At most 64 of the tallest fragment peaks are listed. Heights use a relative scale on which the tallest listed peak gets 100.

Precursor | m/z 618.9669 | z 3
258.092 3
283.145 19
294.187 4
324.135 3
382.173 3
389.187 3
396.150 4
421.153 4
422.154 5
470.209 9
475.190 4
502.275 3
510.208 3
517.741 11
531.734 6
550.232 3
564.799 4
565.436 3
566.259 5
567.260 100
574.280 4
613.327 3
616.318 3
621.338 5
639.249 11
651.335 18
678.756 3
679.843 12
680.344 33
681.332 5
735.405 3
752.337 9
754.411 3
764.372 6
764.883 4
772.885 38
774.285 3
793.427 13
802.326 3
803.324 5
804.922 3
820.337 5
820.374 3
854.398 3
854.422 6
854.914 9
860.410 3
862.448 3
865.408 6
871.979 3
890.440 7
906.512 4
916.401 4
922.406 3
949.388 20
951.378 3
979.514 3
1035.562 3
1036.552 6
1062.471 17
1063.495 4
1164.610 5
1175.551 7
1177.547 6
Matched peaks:
| m/z | ion |
|---|---|
| 470.209 | y3 +C(cam)YK |
| 567.260 | y4 +P |
| 680.344 | y5 +L |
| 793.427 | y6 +L |
| 906.512 | y7 +I |
| 1035.562 | y8 +E |
| 1164.610 | y9 +E |
| 651.335 | y10++ +H |
| 679.843 | y11++ +G |
| 772.885 | y12++ +W |
| 854.422 | y13++ +Y |
| 820.337 | b6 |
| 949.388 | b7 +E |
| 475.190 | b7++ |
| 1062.471 | b8 +I |
| 531.734 | b8++ |
| 1175.551 | b9 +L |
| 550.232 | y4-NH3 |
| 574.280 | y9-NH3++ |
| 802.326 | b6-H2O |
| 764.372 | b12-H2O++ |
| 283.145 | a2 |
| 258.092 | internal PC(cam) |
| 396.150 | internal HEE |
| 421.153 | internal PC(cam)Y |
| 510.208 | internal WGHE |
Proposed sequence: FYWGHEEILLPC(cam)YK [toss-up] / FYWGHEEILIPC(cam)YK [toss-up]
The I/L forms fit the peaks equally well.
Neutral mass: 1853.879 Da

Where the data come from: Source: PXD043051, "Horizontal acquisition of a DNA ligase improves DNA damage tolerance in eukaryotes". The sample was taken from Adineta vaga. Sample details: material: whole animal soluble protein extract. Proteins were proteolysed with trypsin. Acquisition instrument: timsTOF Pro.